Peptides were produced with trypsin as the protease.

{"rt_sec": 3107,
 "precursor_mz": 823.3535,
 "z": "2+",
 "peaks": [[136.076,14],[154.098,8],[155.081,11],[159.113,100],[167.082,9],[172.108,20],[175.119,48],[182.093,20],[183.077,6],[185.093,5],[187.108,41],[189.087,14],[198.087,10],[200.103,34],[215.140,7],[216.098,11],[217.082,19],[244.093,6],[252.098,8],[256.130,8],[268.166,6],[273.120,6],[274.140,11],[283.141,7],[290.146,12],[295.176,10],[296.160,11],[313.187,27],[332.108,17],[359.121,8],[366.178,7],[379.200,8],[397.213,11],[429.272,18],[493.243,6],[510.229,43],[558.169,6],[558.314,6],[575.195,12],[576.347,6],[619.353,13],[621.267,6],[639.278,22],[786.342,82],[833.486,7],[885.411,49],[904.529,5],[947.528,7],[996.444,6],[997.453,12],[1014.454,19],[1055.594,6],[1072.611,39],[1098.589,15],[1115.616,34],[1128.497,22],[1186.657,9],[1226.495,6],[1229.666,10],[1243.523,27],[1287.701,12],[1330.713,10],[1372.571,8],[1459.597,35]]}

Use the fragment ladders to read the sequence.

The precursor appears at m/z 823.3535 with charge 2+; its neutral mass is 1644.692 Da.

The y ladder begins at 19.018 (water plus a proton) and is read from the C-terminus:
y1 175.119: +156.101 = R
y2 290.146: +115.027 = D
y4 510.229: +220.083 = tentatively G + Y, order unknown
y5 639.278: +129.049 = E
y6 786.342: +147.064 = F
y7 885.411: +99.069 = V
y8 1014.454: +129.043 = E
y9 1128.497: +114.043 = N
y10 1243.523: +115.026 = D
y11 1372.571: +129.048 = E
y12 1459.597: +87.026 = S
Delta (MH+ - last y): 186.10 = tentatively S + V, order unknown

b ions: N-terminus first, starting mass one proton (1.007):
b2 187.108: +186.101 = tentatively S + V, order unknown
b3 274.140: +87.032 = S

Putting the steps together: <186.101>SEDNEVFE<220.083>DR. This is not a full sequence.

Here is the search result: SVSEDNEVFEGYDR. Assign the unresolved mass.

- SV: calculated 186.100, observed 186.101
- GY: calculated 220.085, observed 220.083
Whole peptide: calculated 1644.690 Da, measured 1644.692.

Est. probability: 0.99
Assigned peaks: 175.119 -> y1; 290.146 -> y2; 510.229 -> y4; 639.278 -> y5; 786.342 -> y6; 885.411 -> y7; 1014.454 -> y8; 1128.497 -> y9; 1243.523 -> y10; 1372.571 -> y11; 1459.597 -> y12; 187.108 -> b2; 274.140 -> b3; 273.120 -> y2-NH3; 621.267 -> y5-H2O; 996.444 -> y8-H2O; 1226.495 -> y10-NH3; 256.130 -> b3-H2O; 159.113 -> a2; 189.087 -> internal SE-CO; 216.098 -> internal NE-CO; 217.082 -> internal SE; 244.093 -> internal NE; 332.108 -> internal SED; 359.121 -> internal EDN; 136.076 -> Y immonium